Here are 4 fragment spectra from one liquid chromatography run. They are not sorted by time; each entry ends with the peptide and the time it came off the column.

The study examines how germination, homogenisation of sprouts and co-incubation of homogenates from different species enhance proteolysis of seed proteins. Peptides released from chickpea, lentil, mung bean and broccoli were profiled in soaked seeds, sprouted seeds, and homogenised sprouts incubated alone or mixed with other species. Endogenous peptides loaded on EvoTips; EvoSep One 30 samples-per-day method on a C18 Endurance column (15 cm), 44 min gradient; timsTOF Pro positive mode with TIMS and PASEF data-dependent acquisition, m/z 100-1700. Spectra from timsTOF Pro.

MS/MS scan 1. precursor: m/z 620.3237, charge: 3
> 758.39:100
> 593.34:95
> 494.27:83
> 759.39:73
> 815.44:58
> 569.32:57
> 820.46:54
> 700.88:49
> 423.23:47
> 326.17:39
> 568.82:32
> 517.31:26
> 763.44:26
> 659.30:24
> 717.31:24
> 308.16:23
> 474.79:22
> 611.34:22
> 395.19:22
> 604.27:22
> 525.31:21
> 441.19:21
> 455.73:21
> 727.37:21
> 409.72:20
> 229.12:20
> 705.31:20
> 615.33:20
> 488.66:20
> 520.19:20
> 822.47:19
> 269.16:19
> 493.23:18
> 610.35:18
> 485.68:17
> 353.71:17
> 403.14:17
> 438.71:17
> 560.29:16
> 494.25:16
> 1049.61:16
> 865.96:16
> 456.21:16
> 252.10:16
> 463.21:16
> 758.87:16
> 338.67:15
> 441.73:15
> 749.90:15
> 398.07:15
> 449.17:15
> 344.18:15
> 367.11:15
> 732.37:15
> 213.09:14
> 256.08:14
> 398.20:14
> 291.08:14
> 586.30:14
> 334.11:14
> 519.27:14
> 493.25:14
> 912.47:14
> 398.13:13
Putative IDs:
* ETLDYTSTKGGIVAFTR (very strong)
Fragment annotation: 213.09 = b2-H2O, 229.12 = int. LD, 326.17 = b3-H2O, 344.18 = b3, 353.71 = y6^2, 423.23 = y3, 441.19 = b4-H2O, 474.79 = y9^2, 493.23 = int. TLDY, 494.27 = y4, 525.31 = y10^2, 568.82 = y11^2, 593.34 = y5, 604.27 = b5-H2O, 610.35 = y12-H2O^2, 700.88 = y13^2, 705.31 = b6-H2O, 758.39 = y14^2, 763.44 = y7, 820.46 = y8, 1049.61 = y10
tR = 28.1 min

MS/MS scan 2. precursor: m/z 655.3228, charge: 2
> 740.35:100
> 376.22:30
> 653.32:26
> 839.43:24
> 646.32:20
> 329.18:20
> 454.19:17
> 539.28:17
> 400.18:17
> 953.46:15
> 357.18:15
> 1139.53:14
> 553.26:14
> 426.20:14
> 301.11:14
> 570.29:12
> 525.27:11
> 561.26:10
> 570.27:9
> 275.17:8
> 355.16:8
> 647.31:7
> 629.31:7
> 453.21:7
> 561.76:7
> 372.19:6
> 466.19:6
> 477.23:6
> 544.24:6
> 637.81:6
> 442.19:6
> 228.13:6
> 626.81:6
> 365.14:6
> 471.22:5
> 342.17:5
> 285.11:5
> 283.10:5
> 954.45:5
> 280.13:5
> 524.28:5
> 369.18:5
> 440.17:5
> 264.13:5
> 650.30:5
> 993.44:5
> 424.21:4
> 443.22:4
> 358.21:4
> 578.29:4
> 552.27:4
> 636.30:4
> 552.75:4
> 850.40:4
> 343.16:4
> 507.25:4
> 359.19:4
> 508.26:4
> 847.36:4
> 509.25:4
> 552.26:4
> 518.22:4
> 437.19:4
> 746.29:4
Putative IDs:
* GIGENVSNYTQK (very strong)
Fragment annotation: 228.13 = b3, 275.17 = y2, 283.10 = int. GEN-H2O, 301.11 = int. GEN, 329.18 = a4, 343.16 = int. ENV, 357.18 = b4, 358.21 = y3-H2O, 359.19 = y3-NH3, 365.14 = int. SNY, 376.22 = y3, 400.18 = int. GENV, 443.22 = a5, 453.21 = b5-H2O, 454.19 = b5-NH3, 466.19 = int. SNYT, 471.22 = b5, 477.23 = y8^2, 539.28 = y4, 552.27 = b6-H2O, 553.26 = b6-NH3, 561.26 = y10-H2O^2, 561.76 = y10-NH3^2, 570.27 = y10^2, 570.29 = b6, 626.81 = y11^2, 636.30 = y5-NH3, 646.32 = precursor-H2O^2, 653.32 = y5, 740.35 = y6, 839.43 = y7, 953.46 = y8, 1139.53 = y10
tR = 18.3 min

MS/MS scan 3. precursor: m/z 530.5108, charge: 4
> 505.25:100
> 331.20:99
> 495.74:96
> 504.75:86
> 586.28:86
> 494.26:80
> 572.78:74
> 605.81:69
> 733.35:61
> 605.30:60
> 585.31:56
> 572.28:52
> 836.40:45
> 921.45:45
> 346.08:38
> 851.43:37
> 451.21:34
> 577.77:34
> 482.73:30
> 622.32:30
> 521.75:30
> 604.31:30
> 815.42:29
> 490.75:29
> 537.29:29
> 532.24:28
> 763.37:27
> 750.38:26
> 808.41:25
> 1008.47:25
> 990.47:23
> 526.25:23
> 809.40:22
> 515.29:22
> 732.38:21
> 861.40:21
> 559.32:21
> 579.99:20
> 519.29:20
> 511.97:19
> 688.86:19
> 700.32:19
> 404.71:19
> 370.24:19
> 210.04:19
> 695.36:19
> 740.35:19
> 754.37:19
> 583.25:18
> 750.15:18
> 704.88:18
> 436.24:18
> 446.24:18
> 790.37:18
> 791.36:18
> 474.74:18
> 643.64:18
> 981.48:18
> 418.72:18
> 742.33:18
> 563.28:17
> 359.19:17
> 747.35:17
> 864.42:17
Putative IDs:
* TAAHRPETGSYPTQQYPSK (very strong)
Fragment annotation: 331.20 = y3, 436.24 = int. AAHR, 474.74 = y8^2, 494.26 = y4, 495.74 = b10-H2O^2, 504.75 = b10^2, 505.25 = y18^4, 526.25 = precursor-NH3^4, 537.29 = b5, 577.77 = b11-NH3^2, 586.28 = b11^2, 604.31 = y5-H2O, 605.30 = y5-NH3, 622.32 = y5, 732.38 = y6-H2O, 733.35 = y6-NH3, 740.35 = b14-H2O^2, 750.38 = y6, 763.37 = b7, 851.43 = y7, 861.40 = y15-NH3^2, 864.42 = b8, 921.45 = b9, 990.47 = b10-H2O, 1008.47 = b10
tR = 11.3 min

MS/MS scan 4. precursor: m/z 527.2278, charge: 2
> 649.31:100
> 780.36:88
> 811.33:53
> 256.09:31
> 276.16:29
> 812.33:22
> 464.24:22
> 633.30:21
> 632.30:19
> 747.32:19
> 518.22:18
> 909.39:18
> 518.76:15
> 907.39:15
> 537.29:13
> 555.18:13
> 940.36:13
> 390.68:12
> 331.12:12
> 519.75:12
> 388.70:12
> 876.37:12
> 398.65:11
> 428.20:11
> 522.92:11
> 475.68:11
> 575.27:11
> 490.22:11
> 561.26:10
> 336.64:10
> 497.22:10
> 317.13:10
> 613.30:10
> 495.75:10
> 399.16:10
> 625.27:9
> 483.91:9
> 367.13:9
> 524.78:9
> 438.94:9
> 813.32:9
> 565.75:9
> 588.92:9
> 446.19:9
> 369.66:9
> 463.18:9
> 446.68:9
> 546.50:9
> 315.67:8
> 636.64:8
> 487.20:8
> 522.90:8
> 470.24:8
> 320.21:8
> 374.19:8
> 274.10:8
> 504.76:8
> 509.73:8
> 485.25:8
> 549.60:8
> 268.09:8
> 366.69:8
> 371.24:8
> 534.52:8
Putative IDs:
* GSEMGQSTKE (very strong)
Fragment annotation: 256.09 = b3-H2O, 274.10 = b3, 276.16 = y2, 317.13 = int. MGQ, 390.68 = y7^2, 446.19 = y8-H2O^2, 446.68 = y8-NH3^2, 464.24 = y4, 518.22 = precursor-H2O^2, 575.27 = y5-NH3, 649.31 = y6, 780.36 = y7, 909.39 = y8
tR = 6.8 min